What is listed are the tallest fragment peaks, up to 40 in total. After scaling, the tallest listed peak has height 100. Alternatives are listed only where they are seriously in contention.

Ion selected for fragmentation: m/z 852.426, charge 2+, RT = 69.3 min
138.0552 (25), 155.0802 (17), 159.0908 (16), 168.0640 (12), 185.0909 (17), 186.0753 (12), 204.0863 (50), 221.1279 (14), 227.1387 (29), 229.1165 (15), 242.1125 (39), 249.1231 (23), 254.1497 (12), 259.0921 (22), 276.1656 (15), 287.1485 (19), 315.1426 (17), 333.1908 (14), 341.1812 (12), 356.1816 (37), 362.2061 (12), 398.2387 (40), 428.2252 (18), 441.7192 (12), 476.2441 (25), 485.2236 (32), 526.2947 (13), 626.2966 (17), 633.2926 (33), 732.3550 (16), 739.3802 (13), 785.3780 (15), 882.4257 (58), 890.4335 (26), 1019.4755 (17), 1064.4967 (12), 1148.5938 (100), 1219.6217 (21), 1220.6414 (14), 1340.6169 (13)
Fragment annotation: 276.1656: y2+, 476.2441: y4+, 1148.5938: y10+, 1219.6217: y11+, 227.1387: b2+, 356.1816: b3+, 485.2236: b4+
Putative peptide: (fo)-VVEEAPSIFLDAETR
Certainty: 0.40
Observed mass: 1702.837 Da

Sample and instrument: Proteolytic enzyme: trypsin. Fragmentation: HCD; instrument: Orbitrap Fusion Lumos.